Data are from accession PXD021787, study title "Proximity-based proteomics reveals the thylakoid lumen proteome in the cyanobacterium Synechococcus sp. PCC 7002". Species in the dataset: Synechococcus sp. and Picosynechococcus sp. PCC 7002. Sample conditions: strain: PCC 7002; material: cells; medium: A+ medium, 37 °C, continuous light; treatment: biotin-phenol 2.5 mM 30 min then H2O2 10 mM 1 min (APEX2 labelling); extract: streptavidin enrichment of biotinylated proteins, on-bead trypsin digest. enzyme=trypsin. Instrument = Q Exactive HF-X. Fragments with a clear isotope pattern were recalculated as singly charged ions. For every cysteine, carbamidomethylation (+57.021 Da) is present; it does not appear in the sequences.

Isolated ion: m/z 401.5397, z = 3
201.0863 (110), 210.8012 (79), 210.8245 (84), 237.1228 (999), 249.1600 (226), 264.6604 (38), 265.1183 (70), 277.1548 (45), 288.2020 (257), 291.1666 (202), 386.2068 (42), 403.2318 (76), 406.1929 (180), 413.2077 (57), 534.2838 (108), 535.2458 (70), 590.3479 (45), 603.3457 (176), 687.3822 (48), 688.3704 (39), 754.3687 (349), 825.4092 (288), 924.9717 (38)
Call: TYLAGYKDGSK [99%]
Precursor mass error: -0.5 ppm | Explained intensity: 70% | Bond coverage: 6 of 10 | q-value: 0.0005 | From protein: Cytochrome c6 (petJ, O30881) | Position in protein: 62-72 | Measured neutral mass: 1201.597 Da
What each peak is: 237.1228 [a2] | 249.1600 [int(YL-CO)] | 265.1183 [b2] | 277.1548 [int(YL)] | 291.1666 [y3] | 406.1929 [y4] | 413.2077 [y8++] | 534.2838 [y5] | 754.3687 [y7] | 825.4092 [y8]